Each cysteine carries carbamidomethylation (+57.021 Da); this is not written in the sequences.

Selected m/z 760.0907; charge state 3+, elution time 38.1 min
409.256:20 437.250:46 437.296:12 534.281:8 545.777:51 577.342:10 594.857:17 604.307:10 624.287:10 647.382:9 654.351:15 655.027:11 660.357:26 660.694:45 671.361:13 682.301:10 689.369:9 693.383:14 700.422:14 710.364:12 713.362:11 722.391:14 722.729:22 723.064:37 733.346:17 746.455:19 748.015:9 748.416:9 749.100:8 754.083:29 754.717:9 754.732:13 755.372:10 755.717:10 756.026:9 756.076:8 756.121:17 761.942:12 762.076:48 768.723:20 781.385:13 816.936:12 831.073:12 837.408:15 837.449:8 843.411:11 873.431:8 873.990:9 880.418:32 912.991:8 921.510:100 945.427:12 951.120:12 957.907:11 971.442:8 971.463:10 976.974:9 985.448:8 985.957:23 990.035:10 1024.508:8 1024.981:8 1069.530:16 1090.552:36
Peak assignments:
m/z 409.256: a4
m/z 437.250: b4
m/z 545.777: y9²⁺
m/z 594.857: b12²⁺
m/z 604.307: y5
m/z 647.382: b6
m/z 660.357: y18³⁺
m/z 660.694: y18³⁺ iso1
m/z 693.383: y19³⁺
m/z 710.364: y13²⁺
m/z 722.391: y20³⁺
m/z 722.729: y20³⁺ iso1
m/z 723.064: y20³⁺ iso2
m/z 733.346: y6
m/z 746.455: b7
m/z 754.083: precursor-H2O³⁺
m/z 880.418: y7
m/z 912.991: y17-NH3²⁺
m/z 921.510: y17²⁺
m/z 990.035: y18²⁺
m/z 1090.552: y9
Putative IDs:
* ISVHPIVLGSGKPLFENLSDR (90%)
Molecular formula: C103H168N28O30
Monoisotopic mass: 2277.2481 Da
Matched intensity: 53%
Bonds covered: 11 of 20
Precursor neutral mass: 2277.250 Da

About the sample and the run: Sample from Flavobacterium sp. F52. Sample details: strain: DSM2064 (UW101); material: whole cells; medium: minimal A medium with glucose. Protease for the digest: trypsin. The data come from Orbitrap Fusion.